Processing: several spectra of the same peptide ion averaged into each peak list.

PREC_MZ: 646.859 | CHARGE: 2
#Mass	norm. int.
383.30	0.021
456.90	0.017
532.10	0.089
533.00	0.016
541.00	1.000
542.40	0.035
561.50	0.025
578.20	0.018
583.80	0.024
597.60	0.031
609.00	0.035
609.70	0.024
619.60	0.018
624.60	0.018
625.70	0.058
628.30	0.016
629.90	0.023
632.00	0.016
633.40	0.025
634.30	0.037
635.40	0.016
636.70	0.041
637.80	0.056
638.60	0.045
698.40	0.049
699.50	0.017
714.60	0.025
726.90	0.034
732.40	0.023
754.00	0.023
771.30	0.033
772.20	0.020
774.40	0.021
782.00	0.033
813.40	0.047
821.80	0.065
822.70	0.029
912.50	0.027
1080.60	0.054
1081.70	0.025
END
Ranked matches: {"VLPAVDHSIWR": 0.99}
Elemental formula: C60H93N17O15 | Residues the ladder does not order: V1-L2, P3-A4, S8-R11
Ions assigned: y5 at 698.40 | y6 +D at 813.40 | y7 +V at 912.50 | y9 +PA at 1080.60 | y9^2 at 541.00 | b7 at 732.40 | y9-H2O^2 at 532.10 | y5 iso1 at 699.50 | y9 iso1 at 1081.70

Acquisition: This one is from Rattus norvegicus. Note that fragmentation was by CID. MS2 resolution: low (0.5 m/z tolerance).